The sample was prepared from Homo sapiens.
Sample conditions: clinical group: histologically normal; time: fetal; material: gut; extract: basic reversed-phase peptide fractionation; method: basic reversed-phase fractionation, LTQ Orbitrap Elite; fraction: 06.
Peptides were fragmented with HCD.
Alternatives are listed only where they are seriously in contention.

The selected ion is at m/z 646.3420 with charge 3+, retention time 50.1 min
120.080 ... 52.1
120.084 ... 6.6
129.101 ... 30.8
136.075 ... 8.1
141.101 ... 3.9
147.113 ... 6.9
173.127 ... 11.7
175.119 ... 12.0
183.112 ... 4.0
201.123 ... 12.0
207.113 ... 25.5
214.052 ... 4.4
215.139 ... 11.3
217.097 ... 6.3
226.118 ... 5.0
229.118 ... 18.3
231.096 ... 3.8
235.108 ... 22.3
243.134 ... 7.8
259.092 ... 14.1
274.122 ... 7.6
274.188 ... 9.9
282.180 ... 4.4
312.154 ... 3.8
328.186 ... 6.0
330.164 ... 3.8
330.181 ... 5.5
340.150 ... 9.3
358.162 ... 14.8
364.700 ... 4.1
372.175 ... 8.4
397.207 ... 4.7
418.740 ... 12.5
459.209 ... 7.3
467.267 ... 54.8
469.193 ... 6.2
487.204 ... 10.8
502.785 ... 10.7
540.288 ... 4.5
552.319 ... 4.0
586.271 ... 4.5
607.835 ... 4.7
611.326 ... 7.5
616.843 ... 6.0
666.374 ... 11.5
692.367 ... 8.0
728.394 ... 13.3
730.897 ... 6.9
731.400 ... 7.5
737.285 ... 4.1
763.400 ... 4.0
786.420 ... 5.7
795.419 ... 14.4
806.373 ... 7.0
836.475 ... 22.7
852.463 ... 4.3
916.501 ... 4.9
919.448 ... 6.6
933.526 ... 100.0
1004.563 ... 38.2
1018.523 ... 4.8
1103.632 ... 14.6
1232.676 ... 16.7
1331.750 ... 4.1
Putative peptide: FSIEEVEVAPPKAHEVR (secure)
Calculated monoisotopic mass: 1936.0054 Da
Error: -0.6 ppm
Intensity explained: 82%
Backbone bonds with an ion: 13 of 16
Measured neutral mass: 1936.004 Da
Peak identities:
| m/z | ion |
|---|---|
| 175.119 | y(1) |
| 274.188 | y(2) |
| 540.288 | y(4) |
| 611.326 | y(5) |
| 836.475 | y(7) |
| 418.740 | y(7)(2+) |
| 933.526 | y(8) |
| 467.267 | y(8)(2+) |
| 1004.563 | y(9) |
| 502.785 | y(9)(2+) |
| 1103.632 | y(10) |
| 552.319 | y(10)(2+) |
| 1232.676 | y(11) |
| 616.843 | y(11)(2+) |
| 1331.750 | y(12) |
| 666.374 | y(12)(2+) |
| 730.897 | y(13)(2+) |
| 795.419 | y(14)(2+) |
| 235.108 | b(2) |
| 916.501 | y(8)-NH3 |
| 607.835 | y(11)-H2O(2+) |
| 786.420 | y(14)-H2O(2+) |
| 217.097 | b(2)-H2O |
| 330.181 | b(3)-H2O |
| 207.113 | a(2) |
| 173.127 | int(SI-CO) |
| 183.112 | int(SI-H2O) |
| 201.123 | int(SI) |
| 215.139 | int(IE-CO) |
| 229.118 | int(EV) |
| 231.096 | int(EE-CO) |
| 243.134 | int(IE) |
| 259.092 | int(EE) |
| 312.154 | int(SIE-H2O) |
| 328.186 | int(VEV) |
| 330.164 | int(SIE) |
| 340.150 | int(EEV-H2O) |
| 358.162 | int(EEV) |
| 372.175 | int(IEE) |
| 397.207 | int(EVAP) |
| 459.209 | int(SIEE) |
| 487.204 | int(EEVE) |
| 120.080 | imm F |
| 731.400 | y(13)(2+) isotope |